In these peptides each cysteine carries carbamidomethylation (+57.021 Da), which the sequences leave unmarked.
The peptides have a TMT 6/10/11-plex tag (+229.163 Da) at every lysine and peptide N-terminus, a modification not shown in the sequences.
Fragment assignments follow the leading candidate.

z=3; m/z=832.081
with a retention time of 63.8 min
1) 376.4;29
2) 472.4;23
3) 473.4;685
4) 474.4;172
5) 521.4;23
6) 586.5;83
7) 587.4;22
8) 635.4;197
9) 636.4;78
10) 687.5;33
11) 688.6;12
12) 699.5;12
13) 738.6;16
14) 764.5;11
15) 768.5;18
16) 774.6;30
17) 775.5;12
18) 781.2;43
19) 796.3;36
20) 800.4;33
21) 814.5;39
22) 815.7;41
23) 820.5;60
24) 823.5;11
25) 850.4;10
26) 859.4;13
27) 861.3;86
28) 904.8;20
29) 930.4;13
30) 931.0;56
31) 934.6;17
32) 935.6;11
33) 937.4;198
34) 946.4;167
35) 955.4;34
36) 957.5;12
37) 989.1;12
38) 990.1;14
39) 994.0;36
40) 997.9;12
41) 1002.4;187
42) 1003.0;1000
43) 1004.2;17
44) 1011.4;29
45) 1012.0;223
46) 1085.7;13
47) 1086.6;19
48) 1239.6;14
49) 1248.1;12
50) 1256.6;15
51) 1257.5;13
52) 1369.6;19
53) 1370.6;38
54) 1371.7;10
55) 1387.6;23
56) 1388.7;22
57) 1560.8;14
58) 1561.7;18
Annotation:
m/z 376.4: y1 +K
m/z 473.4: y2 +P
m/z 586.5: y3 +L
m/z 687.5: y4 +T
m/z 774.6: y5 +S
m/z 521.4: b2 +QY
m/z 635.4: b3 +N
m/z 1560.8: b12
m/z 781.2: b12²⁺
m/z 861.3: b13²⁺ +C
m/z 1011.4: b16²⁺ +STL
m/z 1002.4: b16-H2O²⁺
m/z 946.4: b15-H2O²⁺ or b15-NH3²⁺
m/z 474.4: y2 13C
m/z 587.4: y3 13C
m/z 636.4: b3 13C
m/z 688.6: y4 13C
m/z 775.5: y5 13C
Suggested sequence: QYNPPQQDSSDACSTLPK - confident, 99%
Modified residues: only the fixed ones; Calculated mass: 2493.2211 Da; Explained intensity: 46%; Bond coverage: 8 of 17; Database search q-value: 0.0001; Taxon: Homo sapiens; Observed mass: 2493.221 Da; Stretches of unproven order: Q1-Y2, P4-A12

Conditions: Biological source: Homo sapiens. Conditions of this sample: run type: fraction series; strain: Jurkat; material: cells; health: T-cell acute lymphoblastic leukemia cell line; time: 4 hours; tmt channels: vehicle (DMSO) x3, ALV1 1 µM, ALV2 1 µM; fraction: 19. Digestion: trypsin. MS/MS on Orbitrap Fusion Lumos, fragmentation by CID. Fragment tolerance: 0.5 m/z.